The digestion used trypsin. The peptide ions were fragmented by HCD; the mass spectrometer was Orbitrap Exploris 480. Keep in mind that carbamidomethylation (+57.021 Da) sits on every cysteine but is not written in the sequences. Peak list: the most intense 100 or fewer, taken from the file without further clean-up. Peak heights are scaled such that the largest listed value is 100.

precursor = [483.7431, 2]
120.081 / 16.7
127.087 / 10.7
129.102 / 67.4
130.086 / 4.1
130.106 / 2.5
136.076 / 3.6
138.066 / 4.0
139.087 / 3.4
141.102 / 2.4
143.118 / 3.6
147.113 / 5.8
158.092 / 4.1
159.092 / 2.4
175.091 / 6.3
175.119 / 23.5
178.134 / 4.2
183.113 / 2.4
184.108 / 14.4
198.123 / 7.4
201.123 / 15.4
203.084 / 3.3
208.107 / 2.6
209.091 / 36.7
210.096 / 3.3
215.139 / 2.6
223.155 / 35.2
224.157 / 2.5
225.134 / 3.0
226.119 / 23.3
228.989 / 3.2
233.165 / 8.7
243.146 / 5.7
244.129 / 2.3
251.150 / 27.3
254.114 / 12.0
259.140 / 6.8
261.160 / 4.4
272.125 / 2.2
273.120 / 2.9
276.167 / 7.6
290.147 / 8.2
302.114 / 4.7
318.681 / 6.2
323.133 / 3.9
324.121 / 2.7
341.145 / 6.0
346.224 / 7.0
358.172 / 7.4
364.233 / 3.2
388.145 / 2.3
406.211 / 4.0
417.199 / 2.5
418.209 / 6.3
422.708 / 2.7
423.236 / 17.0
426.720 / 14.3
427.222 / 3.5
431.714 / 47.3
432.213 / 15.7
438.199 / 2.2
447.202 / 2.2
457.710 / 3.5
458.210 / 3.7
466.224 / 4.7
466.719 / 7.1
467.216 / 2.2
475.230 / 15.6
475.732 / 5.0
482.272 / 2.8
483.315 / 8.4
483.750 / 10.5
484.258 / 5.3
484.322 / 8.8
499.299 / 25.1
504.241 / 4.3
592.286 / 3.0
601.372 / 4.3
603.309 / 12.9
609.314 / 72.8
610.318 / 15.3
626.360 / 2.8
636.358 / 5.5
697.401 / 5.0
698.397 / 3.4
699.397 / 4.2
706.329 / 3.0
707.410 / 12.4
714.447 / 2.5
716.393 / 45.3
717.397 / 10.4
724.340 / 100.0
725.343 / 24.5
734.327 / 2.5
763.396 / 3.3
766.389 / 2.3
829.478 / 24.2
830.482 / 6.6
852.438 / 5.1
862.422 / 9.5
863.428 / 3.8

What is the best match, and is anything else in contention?
NKDWFTR, near certain

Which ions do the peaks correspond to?
y5 724.340; y4 609.314; y5+i 725.343; y1 175.119; b2-NH3 226.119; y3 423.236; F immonium 120.081; precursor-NH3^2 475.230; y4+i 610.318; y6^2 426.720; y2 276.167; b3 358.172; y2-NH3 259.140; y6-NH3^2 418.209; b3-NH3 341.145; b2 243.146; y6 852.438; precursor-NH3^2+i 475.732; y1-NH3 158.092; y3-NH3 406.211; y6^2+i 427.222; b2-H2O 225.134; y5-H2O 706.329; y4-NH3 592.286; W immonium 159.092

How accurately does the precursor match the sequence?
The calculated m/z is 483.7432, so the error is -0.3 ppm.

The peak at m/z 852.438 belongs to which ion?
For m/z 852.438, the assignment is y6: the last 6 residues (KDWFTR), charge 1+.

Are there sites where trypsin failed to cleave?
1: after K2.